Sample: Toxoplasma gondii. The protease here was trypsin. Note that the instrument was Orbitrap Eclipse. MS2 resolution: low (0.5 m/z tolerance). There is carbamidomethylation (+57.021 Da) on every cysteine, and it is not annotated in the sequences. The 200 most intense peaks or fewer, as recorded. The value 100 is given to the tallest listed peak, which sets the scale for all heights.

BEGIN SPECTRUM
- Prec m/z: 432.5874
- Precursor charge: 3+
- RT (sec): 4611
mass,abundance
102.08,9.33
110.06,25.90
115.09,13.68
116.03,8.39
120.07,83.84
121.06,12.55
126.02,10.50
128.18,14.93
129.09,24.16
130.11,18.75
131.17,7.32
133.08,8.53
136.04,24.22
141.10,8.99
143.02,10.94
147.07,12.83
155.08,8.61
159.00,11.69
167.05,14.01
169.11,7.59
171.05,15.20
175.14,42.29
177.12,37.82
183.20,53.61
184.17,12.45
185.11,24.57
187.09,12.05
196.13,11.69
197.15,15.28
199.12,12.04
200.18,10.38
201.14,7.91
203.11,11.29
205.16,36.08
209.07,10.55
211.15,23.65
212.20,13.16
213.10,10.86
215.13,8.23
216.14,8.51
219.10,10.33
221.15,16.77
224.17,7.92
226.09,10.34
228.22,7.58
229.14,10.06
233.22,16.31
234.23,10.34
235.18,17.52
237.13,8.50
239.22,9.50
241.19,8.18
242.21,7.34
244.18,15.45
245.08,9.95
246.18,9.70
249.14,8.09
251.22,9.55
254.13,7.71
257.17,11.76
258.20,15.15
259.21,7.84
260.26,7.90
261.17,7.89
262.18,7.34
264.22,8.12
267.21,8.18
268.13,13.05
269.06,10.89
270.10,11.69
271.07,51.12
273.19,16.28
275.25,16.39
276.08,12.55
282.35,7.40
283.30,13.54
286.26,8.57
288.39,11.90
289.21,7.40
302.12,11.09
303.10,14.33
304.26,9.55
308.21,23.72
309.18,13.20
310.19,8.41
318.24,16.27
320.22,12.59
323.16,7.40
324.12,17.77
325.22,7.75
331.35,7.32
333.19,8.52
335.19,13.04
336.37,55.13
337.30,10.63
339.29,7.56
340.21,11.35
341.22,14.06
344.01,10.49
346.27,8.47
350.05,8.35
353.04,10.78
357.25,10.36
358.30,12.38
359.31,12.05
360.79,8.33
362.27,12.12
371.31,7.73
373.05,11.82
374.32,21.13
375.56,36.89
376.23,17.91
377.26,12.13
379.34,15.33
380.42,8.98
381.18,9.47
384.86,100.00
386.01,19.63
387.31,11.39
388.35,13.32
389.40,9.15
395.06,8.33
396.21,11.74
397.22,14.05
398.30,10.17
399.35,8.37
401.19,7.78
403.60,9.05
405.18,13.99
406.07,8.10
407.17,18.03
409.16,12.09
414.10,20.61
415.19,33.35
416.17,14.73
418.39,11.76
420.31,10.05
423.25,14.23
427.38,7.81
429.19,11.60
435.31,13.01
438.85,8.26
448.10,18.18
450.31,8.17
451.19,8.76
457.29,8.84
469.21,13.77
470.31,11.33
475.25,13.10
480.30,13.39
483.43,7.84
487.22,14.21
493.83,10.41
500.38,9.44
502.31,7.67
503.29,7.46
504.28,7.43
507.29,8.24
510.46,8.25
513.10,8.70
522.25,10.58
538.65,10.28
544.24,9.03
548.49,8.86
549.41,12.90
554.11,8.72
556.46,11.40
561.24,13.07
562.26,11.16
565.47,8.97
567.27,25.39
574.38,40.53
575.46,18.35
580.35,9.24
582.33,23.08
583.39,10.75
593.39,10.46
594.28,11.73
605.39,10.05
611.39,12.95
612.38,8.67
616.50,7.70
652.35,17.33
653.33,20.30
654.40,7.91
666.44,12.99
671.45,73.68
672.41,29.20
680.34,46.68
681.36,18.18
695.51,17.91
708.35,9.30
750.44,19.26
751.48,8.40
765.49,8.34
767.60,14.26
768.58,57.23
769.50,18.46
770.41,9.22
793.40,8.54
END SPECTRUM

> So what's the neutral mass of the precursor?
1294.740 Da, which is the difference m/z − 1.00728 multiplied by 3.

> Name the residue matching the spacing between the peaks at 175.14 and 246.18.
Measured gap 71.04 versus residue mass 71.04: a match to alanine (A).

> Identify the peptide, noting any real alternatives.
GFIPLPPSIQAR
Match confidence: 0.99

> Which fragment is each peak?
y7^2 384.86 | imm(F) 120.07 | y6 671.45 | y7 768.58 | y6^2 336.37 | y1 175.14 | y5 574.38 | a2 177.12 | b2 205.16 | b4 415.19 | y6 13C 672.41 | y3 374.32 | y7 13C 769.50 | y5 13C 575.46 | b3 318.24 | y2 246.18 | y2-H2O 228.22

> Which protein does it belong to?
Apicomplexan specific, related protein (TGME49_223790, S8G5H2), residues 977 to 988.

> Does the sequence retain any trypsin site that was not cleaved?
No.

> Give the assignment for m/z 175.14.
m/z 175.14 is y1: the last residue (R), charge 1+.

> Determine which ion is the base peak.
The m/z 384.86 peak is y7^2, meaning the last 7 residues (PPSIQAR), charge 2+.